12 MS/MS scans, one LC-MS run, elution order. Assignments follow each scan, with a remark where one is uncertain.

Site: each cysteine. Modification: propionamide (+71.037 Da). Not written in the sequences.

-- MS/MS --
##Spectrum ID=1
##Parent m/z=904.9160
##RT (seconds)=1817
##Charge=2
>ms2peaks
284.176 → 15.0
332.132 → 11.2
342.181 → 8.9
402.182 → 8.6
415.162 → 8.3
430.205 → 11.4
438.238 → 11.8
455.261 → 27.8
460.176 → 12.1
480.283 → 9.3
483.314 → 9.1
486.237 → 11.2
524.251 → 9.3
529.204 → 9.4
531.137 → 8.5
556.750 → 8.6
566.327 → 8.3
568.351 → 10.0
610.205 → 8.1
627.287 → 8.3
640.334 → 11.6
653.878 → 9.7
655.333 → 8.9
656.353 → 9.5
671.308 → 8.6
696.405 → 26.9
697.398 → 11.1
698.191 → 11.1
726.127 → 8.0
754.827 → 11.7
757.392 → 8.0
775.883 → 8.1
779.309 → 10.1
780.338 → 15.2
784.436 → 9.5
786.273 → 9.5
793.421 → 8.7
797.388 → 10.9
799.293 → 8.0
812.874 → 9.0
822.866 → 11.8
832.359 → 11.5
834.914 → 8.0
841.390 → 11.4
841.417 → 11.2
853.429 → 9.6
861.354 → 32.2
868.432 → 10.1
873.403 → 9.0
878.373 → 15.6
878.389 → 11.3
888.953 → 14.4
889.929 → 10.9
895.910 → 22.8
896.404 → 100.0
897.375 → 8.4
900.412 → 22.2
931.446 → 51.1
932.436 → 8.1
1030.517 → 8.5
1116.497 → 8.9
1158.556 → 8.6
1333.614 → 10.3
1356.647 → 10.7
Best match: QGYQCQVCTCVVHK
Match probability: 0.90
Interpreted peaks: [(284.176, "y2"), (402.182, "internal-CQV"), (460.176, "b4-NH3"), (656.353, "y5"), (757.392, "y6"), (779.309, "b6"), (822.866, "b13-H2O^2"), (832.359, "y13-NH3^2"), (861.354, "b7-NH3"), (878.389, "b7"), (895.910, "precursor-H2O^2"), (896.404, "precursor-NH3^2"), (931.446, "y7"), (1030.517, "y8"), (1158.556, "y9")]

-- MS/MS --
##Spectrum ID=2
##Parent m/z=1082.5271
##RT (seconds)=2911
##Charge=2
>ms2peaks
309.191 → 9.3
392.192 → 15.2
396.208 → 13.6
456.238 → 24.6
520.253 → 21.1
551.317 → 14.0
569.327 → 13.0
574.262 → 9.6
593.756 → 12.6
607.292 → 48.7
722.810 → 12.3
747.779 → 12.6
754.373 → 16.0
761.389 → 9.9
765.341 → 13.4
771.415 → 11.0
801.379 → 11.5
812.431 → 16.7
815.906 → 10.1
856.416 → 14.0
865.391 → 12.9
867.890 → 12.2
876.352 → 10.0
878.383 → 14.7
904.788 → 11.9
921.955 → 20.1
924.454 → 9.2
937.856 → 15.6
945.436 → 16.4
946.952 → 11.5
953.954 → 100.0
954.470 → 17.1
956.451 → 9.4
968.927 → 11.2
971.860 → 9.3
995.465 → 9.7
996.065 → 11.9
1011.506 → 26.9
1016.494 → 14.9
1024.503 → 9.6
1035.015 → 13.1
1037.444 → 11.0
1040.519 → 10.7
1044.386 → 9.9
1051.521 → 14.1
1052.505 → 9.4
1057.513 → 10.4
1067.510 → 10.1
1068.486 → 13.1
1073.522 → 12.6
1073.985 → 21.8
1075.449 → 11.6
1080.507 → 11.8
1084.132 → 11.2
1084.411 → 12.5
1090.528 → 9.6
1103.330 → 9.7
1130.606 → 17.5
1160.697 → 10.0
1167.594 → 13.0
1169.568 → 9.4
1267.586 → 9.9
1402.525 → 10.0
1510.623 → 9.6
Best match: ASVPTIQDQASAM[Oxidation]QLSQCAK
Match probability: 0.90
Interpreted peaks: [(392.192, "y3"), (456.238, "b5"), (520.253, "y4"), (551.317, "b6-H2O"), (569.327, "b6"), (607.292, "y5"), (812.431, "b8"), (921.955, "y17-CH4SO^2"), (945.436, "y17-NH3^2"), (953.954, "y17^2"), (995.465, "y8"), (1011.506, "b10"), (1073.522, "precursor-H2O^2"), (1169.568, "b12")]

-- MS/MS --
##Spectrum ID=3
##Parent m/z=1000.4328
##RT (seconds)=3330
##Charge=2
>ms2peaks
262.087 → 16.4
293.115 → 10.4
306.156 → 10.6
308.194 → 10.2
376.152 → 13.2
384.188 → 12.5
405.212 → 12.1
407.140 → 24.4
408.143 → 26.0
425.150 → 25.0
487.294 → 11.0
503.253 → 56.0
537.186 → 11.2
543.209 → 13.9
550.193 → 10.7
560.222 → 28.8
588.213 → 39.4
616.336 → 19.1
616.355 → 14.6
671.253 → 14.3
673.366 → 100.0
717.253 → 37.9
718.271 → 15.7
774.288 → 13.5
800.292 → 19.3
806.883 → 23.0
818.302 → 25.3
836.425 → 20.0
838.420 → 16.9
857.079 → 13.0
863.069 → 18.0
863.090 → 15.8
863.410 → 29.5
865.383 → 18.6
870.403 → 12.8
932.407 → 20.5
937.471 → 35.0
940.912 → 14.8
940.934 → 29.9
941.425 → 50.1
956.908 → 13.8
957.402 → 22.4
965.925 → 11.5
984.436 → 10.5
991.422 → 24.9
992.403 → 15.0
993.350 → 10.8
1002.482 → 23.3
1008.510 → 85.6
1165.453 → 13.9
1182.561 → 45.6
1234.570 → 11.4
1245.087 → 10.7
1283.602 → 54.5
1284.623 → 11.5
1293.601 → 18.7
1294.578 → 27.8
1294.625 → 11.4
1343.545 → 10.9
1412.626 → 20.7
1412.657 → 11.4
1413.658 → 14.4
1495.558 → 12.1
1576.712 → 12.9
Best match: CSYYETCATYGLNVDR
Match probability: 0.99
Interpreted peaks: [(262.087, "b2"), (293.115, "internal-YE"), (407.140, "b3-H2O"), (425.150, "b3"), (503.253, "y4"), (543.209, "internal-SYYE"), (588.213, "b4"), (616.336, "y5"), (673.366, "y6"), (717.253, "b5"), (800.292, "b6-H2O"), (818.302, "b6"), (836.425, "y7"), (937.471, "y8"), (991.422, "precursor-H2O^2"), (1008.510, "y9"), (1182.561, "y10"), (1283.602, "y11"), (1412.657, "y12"), (1413.658, "y12 M+1")]

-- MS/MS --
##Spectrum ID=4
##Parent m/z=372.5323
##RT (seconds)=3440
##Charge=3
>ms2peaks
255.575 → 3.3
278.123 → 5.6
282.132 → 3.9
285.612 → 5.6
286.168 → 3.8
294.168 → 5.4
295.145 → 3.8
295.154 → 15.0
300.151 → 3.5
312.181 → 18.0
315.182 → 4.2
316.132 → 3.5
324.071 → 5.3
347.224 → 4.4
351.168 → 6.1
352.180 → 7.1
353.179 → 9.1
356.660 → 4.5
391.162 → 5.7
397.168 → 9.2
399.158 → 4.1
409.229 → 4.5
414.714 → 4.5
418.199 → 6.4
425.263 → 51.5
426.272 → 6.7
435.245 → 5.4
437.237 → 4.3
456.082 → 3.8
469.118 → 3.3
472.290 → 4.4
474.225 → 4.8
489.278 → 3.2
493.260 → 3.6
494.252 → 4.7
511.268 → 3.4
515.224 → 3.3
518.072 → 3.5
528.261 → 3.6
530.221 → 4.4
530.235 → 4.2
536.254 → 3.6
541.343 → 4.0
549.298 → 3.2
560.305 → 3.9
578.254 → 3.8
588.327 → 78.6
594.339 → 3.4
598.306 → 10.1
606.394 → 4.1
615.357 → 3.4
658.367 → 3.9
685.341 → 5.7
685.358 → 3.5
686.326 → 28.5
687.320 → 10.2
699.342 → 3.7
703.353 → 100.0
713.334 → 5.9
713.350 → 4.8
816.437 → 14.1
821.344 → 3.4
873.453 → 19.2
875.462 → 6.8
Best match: LEGLEDALQK
Match probability: 0.35
Interpreted peaks: [(300.151, "b3"), (352.180, "y6^2"), (437.237, "y8^2"), (685.341, "y6-H2O"), (686.326, "y6-NH3"), (703.353, "y6"), (816.437, "y7"), (873.453, "y8")]

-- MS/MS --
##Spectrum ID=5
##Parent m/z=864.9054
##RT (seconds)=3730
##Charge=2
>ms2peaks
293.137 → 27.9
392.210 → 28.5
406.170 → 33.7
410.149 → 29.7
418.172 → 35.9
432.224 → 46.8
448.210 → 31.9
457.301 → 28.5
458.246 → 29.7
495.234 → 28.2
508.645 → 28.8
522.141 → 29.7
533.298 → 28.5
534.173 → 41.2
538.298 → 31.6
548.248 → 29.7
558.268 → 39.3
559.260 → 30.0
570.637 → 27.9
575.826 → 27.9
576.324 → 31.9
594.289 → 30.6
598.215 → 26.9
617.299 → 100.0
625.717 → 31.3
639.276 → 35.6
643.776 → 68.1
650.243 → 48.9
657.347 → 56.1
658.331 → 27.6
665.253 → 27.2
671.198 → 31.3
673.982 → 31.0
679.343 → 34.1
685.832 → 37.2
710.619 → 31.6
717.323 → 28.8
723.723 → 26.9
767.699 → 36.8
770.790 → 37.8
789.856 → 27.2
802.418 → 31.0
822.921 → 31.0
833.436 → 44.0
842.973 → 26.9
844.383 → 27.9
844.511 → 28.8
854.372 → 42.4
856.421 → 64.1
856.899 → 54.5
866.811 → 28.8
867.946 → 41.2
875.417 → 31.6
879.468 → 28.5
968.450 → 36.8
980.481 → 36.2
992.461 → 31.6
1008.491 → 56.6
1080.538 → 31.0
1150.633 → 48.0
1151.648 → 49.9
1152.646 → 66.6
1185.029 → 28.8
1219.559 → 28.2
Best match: QFFSEVCSLGQQER
Match probability: 0.90
Interpreted peaks: [(406.170, "b3-NH3"), (432.224, "y3"), (617.299, "y5"), (639.276, "b5"), (1219.559, "y10")]

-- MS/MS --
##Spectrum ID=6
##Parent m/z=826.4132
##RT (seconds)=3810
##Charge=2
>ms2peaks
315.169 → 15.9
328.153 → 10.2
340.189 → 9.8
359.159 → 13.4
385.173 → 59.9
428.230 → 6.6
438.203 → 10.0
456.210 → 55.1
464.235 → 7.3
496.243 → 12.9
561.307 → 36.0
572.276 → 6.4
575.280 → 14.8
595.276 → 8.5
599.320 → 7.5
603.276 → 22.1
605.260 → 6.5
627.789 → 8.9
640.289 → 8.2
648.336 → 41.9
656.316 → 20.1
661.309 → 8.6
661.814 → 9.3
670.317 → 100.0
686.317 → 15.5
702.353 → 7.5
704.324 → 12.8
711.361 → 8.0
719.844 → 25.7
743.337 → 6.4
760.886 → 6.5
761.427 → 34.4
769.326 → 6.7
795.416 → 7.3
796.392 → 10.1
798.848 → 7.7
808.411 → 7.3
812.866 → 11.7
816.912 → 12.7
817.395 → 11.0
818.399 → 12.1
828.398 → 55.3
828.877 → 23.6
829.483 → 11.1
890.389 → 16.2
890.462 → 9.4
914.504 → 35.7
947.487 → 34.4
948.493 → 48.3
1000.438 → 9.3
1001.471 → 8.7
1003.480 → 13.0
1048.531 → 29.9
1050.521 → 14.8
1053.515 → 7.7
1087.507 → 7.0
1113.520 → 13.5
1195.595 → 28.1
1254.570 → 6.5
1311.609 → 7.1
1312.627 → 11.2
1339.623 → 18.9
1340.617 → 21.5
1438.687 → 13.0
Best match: TEQLQAVLCSTMEK
Match probability: 0.65
Interpreted peaks: [(359.159, "b3"), (595.276, "y5"), (702.353, "y12-H2O^2"), (711.361, "y12^2"), (769.326, "y6"), (817.395, "precursor-H2O^2")]

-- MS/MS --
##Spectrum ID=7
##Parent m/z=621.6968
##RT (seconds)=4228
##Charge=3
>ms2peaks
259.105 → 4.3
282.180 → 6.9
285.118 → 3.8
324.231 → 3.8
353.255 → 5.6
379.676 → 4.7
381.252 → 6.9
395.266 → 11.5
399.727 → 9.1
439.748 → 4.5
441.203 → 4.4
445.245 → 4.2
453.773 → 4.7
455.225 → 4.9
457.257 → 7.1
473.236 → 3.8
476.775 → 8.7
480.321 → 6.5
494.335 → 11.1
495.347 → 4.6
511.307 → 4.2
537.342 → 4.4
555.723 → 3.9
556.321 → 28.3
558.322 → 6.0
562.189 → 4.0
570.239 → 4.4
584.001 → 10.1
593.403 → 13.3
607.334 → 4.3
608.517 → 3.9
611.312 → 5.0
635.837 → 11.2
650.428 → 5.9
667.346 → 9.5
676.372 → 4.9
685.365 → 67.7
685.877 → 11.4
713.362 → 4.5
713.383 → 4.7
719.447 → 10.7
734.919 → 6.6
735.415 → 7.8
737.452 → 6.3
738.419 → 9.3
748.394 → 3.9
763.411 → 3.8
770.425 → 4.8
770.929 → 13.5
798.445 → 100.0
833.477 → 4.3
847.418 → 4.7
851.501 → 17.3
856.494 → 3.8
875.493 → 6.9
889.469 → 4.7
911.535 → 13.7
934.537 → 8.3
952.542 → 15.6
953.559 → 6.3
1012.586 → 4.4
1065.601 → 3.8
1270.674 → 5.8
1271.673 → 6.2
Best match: GHAHPAKVLTLDIYLSK
Match probability: 0.60
Interpreted peaks: [(399.727, "b8^2"), (476.775, "y8^2"), (738.419, "y6"), (798.445, "b8"), (833.477, "y7-H2O"), (851.501, "y7"), (911.535, "b9"), (934.537, "y8-H2O"), (952.542, "y8"), (1012.586, "b10")]

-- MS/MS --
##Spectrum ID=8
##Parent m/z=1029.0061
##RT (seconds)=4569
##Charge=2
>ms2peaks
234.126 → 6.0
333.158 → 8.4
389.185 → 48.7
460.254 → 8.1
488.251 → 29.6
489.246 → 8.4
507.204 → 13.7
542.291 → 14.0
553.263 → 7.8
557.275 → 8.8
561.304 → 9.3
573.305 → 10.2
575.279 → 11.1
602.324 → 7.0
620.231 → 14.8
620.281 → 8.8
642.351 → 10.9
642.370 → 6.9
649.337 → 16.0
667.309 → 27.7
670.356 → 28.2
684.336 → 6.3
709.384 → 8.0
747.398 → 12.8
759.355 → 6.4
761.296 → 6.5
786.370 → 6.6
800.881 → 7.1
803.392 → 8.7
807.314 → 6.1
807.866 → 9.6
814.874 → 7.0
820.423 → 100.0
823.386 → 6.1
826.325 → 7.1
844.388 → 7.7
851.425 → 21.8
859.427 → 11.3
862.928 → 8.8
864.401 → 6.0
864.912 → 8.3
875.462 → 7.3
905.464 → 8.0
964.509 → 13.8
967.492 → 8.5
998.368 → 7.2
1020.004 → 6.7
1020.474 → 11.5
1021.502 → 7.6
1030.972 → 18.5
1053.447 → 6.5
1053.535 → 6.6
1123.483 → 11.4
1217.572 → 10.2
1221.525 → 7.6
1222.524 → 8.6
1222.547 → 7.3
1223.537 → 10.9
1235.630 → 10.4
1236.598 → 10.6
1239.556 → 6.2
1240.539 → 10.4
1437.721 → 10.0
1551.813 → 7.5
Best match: NFACLTTGDVIAINYNEK
Match probability: 0.90
Interpreted peaks: [(234.126, "a2"), (333.158, "b3"), (507.204, "b4"), (553.263, "y4"), (620.281, "b5"), (667.309, "y5"), (851.425, "y7"), (862.928, "y15^2"), (964.509, "y8"), (1020.004, "precursor-H2O^2"), (1235.630, "y11"), (1437.721, "y13")]

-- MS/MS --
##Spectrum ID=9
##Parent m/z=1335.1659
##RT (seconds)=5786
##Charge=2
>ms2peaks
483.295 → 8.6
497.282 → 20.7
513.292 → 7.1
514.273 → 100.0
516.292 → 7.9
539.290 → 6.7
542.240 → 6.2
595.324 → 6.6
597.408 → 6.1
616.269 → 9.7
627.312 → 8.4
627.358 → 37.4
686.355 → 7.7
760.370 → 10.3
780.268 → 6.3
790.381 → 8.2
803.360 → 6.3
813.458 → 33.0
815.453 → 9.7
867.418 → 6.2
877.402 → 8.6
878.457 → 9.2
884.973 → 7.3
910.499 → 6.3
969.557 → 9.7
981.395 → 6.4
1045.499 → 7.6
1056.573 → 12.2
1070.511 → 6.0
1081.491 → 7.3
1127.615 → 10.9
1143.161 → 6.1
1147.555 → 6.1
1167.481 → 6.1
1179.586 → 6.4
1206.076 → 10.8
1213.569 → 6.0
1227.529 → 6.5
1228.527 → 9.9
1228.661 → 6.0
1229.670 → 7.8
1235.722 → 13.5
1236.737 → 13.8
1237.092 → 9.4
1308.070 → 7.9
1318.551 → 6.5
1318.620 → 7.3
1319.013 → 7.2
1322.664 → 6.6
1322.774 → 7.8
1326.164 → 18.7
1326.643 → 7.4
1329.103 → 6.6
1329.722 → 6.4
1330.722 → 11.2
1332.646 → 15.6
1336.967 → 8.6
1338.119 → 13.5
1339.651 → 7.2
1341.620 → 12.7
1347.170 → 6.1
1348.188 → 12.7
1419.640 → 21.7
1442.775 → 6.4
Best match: ASGVCIDSEFFLTTASGVSVLPQNR
Match probability: 0.90
Interpreted peaks: [(514.273, "y4"), (627.358, "y5"), (813.458, "y7"), (969.557, "y9"), (1056.573, "y10"), (1127.615, "y11"), (1227.529, "b11"), (1228.661, "y12"), (1229.670, "y12 M+1"), (1326.164, "precursor-H2O^2"), (1326.643, "precursor-NH3^2"), (1329.722, "y13"), (1442.775, "y14")]

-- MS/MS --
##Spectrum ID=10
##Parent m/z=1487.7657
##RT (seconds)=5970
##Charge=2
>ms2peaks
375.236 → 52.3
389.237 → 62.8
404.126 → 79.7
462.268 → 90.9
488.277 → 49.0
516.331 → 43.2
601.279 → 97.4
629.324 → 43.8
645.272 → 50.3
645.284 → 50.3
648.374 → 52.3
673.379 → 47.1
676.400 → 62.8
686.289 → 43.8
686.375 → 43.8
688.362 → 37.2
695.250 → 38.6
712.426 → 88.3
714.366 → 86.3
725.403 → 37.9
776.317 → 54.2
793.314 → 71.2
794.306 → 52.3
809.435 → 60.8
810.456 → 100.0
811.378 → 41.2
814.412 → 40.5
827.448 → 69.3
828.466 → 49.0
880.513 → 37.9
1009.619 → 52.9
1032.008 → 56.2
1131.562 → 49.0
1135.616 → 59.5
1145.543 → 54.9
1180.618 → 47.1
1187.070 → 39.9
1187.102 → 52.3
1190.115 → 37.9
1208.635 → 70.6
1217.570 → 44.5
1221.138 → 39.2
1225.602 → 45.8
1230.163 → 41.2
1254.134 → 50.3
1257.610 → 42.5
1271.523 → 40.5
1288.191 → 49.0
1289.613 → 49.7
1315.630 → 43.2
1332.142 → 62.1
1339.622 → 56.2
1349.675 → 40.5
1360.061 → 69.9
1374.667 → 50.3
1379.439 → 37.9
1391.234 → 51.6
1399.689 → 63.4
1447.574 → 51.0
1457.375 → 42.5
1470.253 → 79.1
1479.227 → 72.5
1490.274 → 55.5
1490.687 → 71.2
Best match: FFDSQGQVLLTDTNTQFVEQTIAIMK
Match probability: 0.60
Not ruled out: STGGPPGSGPLPGPPSLSSGSGSRELLGAELR, probability 0.15
Interpreted peaks for the leading candidate: [(462.268, "y4"), (676.400, "y6"), (793.314, "b7-NH3"), (1332.142, "y24-NH3^2"), (1479.227, "precursor-NH3^2")]

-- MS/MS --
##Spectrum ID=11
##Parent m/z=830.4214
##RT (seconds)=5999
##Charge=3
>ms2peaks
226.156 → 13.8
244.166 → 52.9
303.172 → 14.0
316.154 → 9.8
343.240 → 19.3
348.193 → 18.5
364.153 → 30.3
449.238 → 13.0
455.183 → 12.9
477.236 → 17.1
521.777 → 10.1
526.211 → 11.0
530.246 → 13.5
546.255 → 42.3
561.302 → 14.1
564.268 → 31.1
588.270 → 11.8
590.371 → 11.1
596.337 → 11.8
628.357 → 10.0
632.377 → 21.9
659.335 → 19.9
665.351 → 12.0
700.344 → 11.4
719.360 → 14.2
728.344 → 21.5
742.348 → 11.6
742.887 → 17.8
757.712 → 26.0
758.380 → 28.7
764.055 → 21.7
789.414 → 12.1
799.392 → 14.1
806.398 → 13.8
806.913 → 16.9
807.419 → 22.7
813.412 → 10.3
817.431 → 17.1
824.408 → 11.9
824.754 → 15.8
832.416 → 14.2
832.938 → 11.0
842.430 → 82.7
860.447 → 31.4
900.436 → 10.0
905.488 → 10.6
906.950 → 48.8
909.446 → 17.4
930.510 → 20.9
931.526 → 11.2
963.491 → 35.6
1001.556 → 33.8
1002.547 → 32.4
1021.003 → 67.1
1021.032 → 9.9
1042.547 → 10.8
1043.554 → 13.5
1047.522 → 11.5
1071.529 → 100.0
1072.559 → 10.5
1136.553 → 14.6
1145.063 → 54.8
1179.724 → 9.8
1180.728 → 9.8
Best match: SLFTDLEAENDVLHCVAFAVPK
Match probability: 0.99
Interpreted peaks: [(226.156, "y2-H2O"), (244.166, "y2"), (348.193, "b3"), (364.153, "internal-FTD"), (449.238, "b4"), (477.236, "internal-LFTD"), (521.777, "y9^2"), (546.255, "b5-H2O"), (564.268, "b5"), (632.377, "y6"), (659.335, "b6-H2O"), (806.398, "b7"), (806.913, "y14^2"), (807.419, "y14^2 M+1"), (824.408, "precursor-H2O^3"), (842.430, "y15^2"), (905.488, "y8"), (906.950, "y16^2"), (963.491, "y17^2"), (1021.003, "y18^2"), (1042.547, "y9"), (1043.554, "y9 M+1"), (1071.529, "y19^2"), (1136.553, "y20-NH3^2"), (1145.063, "y20^2")]

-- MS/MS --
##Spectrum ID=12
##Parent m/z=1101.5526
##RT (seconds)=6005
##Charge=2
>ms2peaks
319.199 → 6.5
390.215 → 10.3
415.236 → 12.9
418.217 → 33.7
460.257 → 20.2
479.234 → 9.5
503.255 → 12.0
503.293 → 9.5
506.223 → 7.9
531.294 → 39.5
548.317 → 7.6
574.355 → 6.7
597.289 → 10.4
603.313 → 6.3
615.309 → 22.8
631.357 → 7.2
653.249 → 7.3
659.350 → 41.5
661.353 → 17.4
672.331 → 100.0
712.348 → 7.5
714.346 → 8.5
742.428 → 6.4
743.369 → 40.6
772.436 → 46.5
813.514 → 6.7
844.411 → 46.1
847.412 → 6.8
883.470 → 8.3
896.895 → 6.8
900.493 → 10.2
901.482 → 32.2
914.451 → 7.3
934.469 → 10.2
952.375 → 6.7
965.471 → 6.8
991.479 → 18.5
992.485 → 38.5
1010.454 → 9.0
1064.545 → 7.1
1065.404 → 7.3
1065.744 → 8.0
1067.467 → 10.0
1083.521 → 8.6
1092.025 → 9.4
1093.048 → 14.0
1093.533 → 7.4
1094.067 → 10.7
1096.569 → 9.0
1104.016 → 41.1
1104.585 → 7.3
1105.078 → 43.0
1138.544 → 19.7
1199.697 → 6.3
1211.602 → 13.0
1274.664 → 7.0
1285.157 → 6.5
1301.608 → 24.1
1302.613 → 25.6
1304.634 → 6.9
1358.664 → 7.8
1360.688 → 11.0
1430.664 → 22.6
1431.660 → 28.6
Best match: AGFAALQLEYFFTAGPDEVR
Match probability: 0.98
Interpreted peaks: [(503.293, "a6"), (531.294, "b6"), (597.289, "y5-H2O"), (615.309, "y5"), (631.357, "a7"), (659.350, "b7"), (672.331, "y6"), (743.369, "y7"), (772.436, "b8"), (844.411, "y8"), (883.470, "b9-H2O"), (901.482, "b9"), (991.479, "y9"), (1064.545, "b10"), (1093.048, "precursor-NH3^2"), (1138.544, "y10"), (1211.602, "b11"), (1301.608, "y11"), (1302.613, "y11 M+1"), (1358.664, "b12"), (1430.664, "y12"), (1431.660, "y12 M+1")]

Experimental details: The origin of the sample is Homo sapiens. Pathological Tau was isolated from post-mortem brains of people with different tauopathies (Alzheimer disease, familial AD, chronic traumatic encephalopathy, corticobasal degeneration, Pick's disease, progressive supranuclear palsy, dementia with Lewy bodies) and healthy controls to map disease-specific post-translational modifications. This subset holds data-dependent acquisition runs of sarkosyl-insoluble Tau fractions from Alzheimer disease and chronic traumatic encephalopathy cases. Conditions of this sample: material: cerebral cortex; clinical group: chronic traumatic encephalopathy; extract: sarkosyl-insoluble fraction. The proteins underwent trypsin digestion. Note that the instrument was timsTOF Pro.